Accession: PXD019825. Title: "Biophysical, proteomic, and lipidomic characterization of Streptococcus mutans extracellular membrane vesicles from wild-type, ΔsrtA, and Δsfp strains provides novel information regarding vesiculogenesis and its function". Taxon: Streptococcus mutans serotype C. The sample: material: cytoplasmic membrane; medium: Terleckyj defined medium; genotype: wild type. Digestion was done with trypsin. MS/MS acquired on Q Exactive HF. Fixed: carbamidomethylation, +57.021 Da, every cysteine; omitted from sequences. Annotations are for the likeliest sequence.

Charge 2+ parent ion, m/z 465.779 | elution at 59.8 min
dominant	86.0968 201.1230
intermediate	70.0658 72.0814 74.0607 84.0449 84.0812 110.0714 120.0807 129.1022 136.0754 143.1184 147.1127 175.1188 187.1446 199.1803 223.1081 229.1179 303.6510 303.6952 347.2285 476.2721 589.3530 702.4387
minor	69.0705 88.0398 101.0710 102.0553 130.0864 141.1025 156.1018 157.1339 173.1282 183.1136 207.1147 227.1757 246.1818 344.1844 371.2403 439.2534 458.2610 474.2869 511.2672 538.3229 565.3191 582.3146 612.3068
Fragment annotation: [(147.1127, "y1 +K"), (246.1818, "y2 +V"), (347.2285, "y3 +T"), (476.2721, "y4 +E"), (589.3530, "y5 +I"), (702.4387, "y6 +L"), (229.1179, "b2 +DL"), (129.1022, "y1-H2O"), (130.0864, "y1-NH3"), (458.2610, "y4-H2O"), (88.0398, "a1"), (201.1230, "a2"), (199.1803, "int LL-CO"), (227.1757, "int LL"), (72.0814, "imm V"), (74.0607, "imm T"), (84.0449, "imm E-H2O"), (84.0812, "imm K-NH3"), (86.0968, "imm L/I"), (102.0553, "imm E")]
Assignment: DLLIETVK
Certainty: 0.99
Calculated mass: 929.5433 Da
Bond coverage: 6 of 7
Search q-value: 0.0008
Source protein: Polysaccharide biosynthesis protein (IGS65_000385, A0AAX1K2P6)
Location: 243-250
Observed mass: 929.543 Da